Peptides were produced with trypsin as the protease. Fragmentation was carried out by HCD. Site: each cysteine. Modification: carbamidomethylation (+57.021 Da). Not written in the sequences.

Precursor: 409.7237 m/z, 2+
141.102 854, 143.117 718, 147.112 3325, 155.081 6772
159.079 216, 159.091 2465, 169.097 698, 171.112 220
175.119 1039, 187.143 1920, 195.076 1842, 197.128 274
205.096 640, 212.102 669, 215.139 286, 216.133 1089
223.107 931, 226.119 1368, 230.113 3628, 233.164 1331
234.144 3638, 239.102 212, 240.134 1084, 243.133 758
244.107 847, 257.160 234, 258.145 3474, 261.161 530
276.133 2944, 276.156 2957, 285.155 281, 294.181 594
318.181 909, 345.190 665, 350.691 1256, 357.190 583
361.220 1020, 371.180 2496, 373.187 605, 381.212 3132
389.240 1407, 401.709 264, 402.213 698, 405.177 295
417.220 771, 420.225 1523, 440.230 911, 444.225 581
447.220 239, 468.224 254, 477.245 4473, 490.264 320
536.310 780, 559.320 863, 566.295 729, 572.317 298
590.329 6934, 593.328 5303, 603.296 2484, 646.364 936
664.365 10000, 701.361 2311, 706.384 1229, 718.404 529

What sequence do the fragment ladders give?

With m/z 409.7237 and charge 2+, the precursor has a neutral mass of 817.433 Da.

Reading the y ions from the C-terminus, with water plus a proton (19.018) as the start:
y1 147.112: +128.094 = K
y2 276.156: +129.044 = E
y3 389.240: +113.084 = L/I
y4 536.310: +147.070 = F
y5 593.328: +57.018 = G
y6 664.365: +71.037 = A
MH+ - last y ion: 154.08 = perhaps G + P (order unknown)

Reading the b ions from the N-terminus, with a proton (1.007) as the start:
b2 155.081: +154.074 = perhaps G + P (order unknown)
b3 226.119: +71.038 = A

These singly charged ions give only part of the sequence: <gap 154.074>AGFLEK. Read L as L or I.

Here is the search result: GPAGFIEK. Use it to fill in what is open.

GP accounts for the 154.074 gap (calc. 154.074).
The whole peptide comes to 817.433 Da, against 817.433 measured.

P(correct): 0.99
Assigned peaks:
147.112 y1
276.156 y2
389.240 y3
536.310 y4
593.328 y5
664.365 y6
381.212 y7++
155.081 b2
226.119 b3
258.145 y2-H2O
276.133 internal-AGF
318.181 internal-GFI
373.187 internal-PAGF
447.220 internal-GFIE